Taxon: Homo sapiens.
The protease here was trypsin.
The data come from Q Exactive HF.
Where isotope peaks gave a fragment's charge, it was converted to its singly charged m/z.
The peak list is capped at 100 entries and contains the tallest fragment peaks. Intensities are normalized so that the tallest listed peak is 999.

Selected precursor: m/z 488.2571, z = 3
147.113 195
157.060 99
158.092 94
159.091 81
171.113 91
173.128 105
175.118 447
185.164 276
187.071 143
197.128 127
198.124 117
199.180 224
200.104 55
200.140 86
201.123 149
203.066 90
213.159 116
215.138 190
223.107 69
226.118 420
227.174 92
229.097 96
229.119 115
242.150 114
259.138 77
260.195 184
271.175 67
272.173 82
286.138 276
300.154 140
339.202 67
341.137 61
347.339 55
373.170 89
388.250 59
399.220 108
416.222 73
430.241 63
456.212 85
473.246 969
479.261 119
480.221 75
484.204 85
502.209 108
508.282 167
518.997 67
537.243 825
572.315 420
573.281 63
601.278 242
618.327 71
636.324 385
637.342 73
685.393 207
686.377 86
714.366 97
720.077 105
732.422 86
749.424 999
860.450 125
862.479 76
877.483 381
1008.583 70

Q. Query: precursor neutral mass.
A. The calculation (m/z − 1.00728) × 3 returns 1461.749 Da.

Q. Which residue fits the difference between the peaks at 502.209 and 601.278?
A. The match is valine (V): gap 99.069, residue mass 99.068.

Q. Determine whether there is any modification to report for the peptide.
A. Yes - oxidation on M12.

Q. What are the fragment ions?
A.
175.118: y1 +R
480.221: y4 +GM(+15.99)T
537.243: y5 +G
862.479: y8 +ILV
203.066: b2 +SD
373.170: b4 +IG
502.209: b5 +E
601.278: b6 +V
714.366: b7 +I
158.092: y1-NH3
259.138: y2-NH3
416.222: y4-CH4SO
473.246: y5-CH4SO
572.315: y6-CH4SO
685.393: y7-CH4SO
484.204: b5-H2O
286.138: int(DIG)
300.154: int(IGE)
399.220: int(IGEV)

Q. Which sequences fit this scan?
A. SDIGEVILVGGM(+15.99)TR [firm]

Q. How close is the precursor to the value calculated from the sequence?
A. Against the calculated m/z of 488.2572, the error is -0.2 ppm.